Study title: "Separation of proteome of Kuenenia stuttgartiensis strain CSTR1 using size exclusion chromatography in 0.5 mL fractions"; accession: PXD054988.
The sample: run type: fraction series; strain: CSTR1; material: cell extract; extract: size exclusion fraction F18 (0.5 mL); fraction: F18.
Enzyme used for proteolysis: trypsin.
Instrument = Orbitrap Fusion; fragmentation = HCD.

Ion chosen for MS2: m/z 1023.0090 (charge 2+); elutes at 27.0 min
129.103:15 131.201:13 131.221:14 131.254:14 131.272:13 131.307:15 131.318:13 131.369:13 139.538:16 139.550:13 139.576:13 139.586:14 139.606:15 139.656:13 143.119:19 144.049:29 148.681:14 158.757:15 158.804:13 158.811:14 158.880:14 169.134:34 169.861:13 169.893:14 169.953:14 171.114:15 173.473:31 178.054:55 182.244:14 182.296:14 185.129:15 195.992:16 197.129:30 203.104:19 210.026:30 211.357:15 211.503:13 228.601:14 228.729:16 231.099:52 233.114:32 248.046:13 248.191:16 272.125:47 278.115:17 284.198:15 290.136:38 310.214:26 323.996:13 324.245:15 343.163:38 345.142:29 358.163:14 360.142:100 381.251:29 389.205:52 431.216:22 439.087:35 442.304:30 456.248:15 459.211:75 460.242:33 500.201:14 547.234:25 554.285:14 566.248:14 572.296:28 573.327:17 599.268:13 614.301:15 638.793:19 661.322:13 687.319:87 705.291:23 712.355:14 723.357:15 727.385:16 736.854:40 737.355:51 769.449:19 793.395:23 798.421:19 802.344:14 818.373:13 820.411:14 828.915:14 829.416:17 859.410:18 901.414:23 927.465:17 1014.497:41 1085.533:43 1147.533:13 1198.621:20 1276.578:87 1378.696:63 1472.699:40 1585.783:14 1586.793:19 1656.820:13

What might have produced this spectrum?
TEEVLSAEKC[Carbamidomethyl]EPVLAVGDV
Posterior probability: 99%
Also possible: none

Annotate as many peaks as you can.
233.11 y2+
290.14 y3+
389.21 y4+
460.24 y5+
573.33 y6+
769.45 y8+
231.10 b2+
360.14 b3+
459.21 b4+
572.30 b5+
859.41 b8+
1147.53 b10+
1276.58 b11+
638.79 b11++
687.32 b12++
1472.70 b13+
736.85 b13++
1585.78 b14+
793.40 b14++
1656.82 b15+
828.92 b15++
272.13 y3-H2O+
554.29 b5-H2O+
712.36 b7-H2O+
203.10 a2+
431.22 a4+
1014.50 parent-NH3++
143.12 int. AV-CO
169.13 int. PV-CO
171.11 int. AV
185.13 int. LA
197.13 int. PV
284.20 int. VLA
310.21 int. PVL
343.16 int. AVGD
358.16 int. EEV
381.25 int. PVLA
737.36 b13++ iso1
829.42 b15++ iso1
1586.79 b14+ iso1

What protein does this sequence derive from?
Small ribosomal subunit protein bS6 (RpsF, Q1Q7G9, Kuenenia stuttgartiensis), residues 119 to 137.

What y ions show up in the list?
y2, y3, y4, y5, y6 and y8.

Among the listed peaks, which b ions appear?
b2, b3, b4, b5, b8, b10, b11, b12, b13, b14 and b15.

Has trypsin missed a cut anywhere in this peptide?
Yes, 1: after K9.